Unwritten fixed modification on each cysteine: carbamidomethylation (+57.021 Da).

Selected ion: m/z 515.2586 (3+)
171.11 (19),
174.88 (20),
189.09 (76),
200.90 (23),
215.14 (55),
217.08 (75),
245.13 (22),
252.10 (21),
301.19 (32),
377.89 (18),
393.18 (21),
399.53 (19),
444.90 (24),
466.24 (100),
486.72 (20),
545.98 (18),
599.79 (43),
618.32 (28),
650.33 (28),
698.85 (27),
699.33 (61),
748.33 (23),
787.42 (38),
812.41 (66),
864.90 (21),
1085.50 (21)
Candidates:
* FPTLISHGENM[Oxidation]PGK [99%]
Formula: C68H106N18O21S | Monoisotopic mass: 1542.7501 Da | Mass error: +2.5 ppm | Explained intensity: 44% | Bonds covered: 8 of 13 | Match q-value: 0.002 | Taxon: Hypsibius exemplaris | Order not fixed by the main ion series: S6-H7, G8-M11, P12-G13
Peak identities: b2 (245.13), y3 (301.19), y13+++ (466.24), y9++ (486.72), y11++ (599.79), y12-CH4SO++ (618.32), y12++ (650.33), y13++ (698.85), b13++ (699.33), y7 (748.33), y10 (1085.50)

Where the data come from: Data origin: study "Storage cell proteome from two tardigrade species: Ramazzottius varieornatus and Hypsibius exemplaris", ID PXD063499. Species listed for the study: Ramazzottius varieornatus and Hypsibius exemplaris. For digestion, trypsin was used. Spectra were acquired by HCD fragmentation; the instrument was Orbitrap Exploris 480.